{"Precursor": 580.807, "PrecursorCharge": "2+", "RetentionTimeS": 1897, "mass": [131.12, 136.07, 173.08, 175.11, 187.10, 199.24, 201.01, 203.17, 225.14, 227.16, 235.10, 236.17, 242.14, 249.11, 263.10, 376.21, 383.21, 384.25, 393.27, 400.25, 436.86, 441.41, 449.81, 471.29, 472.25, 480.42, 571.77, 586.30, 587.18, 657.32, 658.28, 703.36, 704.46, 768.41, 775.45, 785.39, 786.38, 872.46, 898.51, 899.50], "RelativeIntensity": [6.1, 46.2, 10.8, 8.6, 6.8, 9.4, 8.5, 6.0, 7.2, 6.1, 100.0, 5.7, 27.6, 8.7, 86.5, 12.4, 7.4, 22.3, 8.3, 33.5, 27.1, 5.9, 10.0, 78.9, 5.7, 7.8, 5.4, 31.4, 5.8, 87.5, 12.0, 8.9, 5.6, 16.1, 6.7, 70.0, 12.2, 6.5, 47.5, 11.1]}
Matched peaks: y1 175.11, y3 400.25, y4 471.29, y5 586.30, y6 657.32, y7 785.39, y7(2+) 393.27, y8 898.51, y8(2+) 449.81, b2 263.10, b3 376.21, y3-NH3 383.21, y7-NH3 768.41, y7-H2O(2+) 384.25, a2 235.10, precursor-H2O(2+) 571.77, imm(Y) 136.07, y4 iso1 472.25, y5 iso1 587.18, y6 iso1 658.28, y7 iso1 786.38, y8 iso1 899.50
Sequences that fit:
* VYLQADAPQR - 0.99
Modifications: none; Elemental formula: C51H81N15O16; Theoretical neutral mass: 1159.5986 Da; Explained intensity: 81%; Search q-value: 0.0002; Neutral mass: 1159.599 Da

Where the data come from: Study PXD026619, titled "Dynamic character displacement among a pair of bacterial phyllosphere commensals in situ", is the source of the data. Species listed for the study: Rhizobium sp. Leaf68 and Sphingomonas sp. Leaf257. Digestion protease: trypsin. Recorded with HCD fragmentation (instrument: Orbitrap Fusion). Fragment tolerance: 0.5 m/z.